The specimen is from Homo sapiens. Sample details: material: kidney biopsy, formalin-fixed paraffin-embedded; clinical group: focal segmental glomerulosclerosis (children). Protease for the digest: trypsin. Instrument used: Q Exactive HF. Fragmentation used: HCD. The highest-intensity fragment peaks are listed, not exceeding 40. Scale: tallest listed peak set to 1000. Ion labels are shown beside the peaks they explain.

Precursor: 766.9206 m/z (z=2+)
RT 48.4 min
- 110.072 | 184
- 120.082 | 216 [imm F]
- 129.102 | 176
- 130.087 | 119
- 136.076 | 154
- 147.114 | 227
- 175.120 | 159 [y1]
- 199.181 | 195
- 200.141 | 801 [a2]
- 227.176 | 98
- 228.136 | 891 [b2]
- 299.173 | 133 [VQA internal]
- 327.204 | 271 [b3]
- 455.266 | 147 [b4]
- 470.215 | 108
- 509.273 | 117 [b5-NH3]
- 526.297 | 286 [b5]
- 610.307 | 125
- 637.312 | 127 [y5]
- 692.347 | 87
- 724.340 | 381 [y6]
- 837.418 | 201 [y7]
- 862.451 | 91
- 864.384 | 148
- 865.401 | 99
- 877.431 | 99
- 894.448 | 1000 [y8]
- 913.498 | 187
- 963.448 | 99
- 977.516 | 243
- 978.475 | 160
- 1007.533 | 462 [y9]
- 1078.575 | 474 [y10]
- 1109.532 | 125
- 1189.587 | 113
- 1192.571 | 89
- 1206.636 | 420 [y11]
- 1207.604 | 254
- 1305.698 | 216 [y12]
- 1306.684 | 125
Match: [Carbamidomethyl]-GLVQALGLSNFNSR - leaning, 65%